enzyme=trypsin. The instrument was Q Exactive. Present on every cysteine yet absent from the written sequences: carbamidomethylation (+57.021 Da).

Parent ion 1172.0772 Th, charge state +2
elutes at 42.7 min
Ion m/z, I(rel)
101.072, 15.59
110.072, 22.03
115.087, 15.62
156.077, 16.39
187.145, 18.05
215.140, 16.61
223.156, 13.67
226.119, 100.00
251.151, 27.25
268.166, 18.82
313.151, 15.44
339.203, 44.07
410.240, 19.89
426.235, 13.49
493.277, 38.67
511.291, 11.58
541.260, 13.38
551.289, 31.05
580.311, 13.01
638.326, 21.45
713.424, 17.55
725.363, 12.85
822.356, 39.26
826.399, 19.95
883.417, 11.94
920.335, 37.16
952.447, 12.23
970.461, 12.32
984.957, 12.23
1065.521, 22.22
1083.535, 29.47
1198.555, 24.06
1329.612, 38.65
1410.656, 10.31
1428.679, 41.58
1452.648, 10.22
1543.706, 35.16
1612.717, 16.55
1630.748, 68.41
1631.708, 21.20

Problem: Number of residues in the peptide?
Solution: A total of 23 residues.

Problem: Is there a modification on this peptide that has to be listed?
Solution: No.

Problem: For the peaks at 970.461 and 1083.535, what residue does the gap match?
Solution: Delta = 113.074; match: leucine or isoleucine (L/I) (residue mass 113.084).

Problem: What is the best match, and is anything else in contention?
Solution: {"HLSNVSSTGSIDMVDSPQLATLA": "almost certain, 99%"}

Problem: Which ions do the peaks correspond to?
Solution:
226.12  int PQ
1630.75  b16
339.20  int PQL
1428.68  b14
1329.61  b13
1543.71  b15
551.29  b5
1083.54  b11
251.15  b2
1198.56  b12
1065.52  b11-H2O
110.07  Imm-H
638.33  b6
826.40  b8
410.24  int PQLA
187.15  int TL-CO
713.42  y7
215.14  int TL
1612.72  b16-H2O
101.07  Imm-Q
313.15  int SPQ
223.16  a2
426.24  int SPQL
725.36  b7
970.46  b10
984.96  b19 2+
952.45  b10-H2O
883.42  b9
511.29  int PQLAT
1410.66  b14-H2O

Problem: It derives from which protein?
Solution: Microtubule-associated protein tau (MAPT, P10636), residues 724 to 746.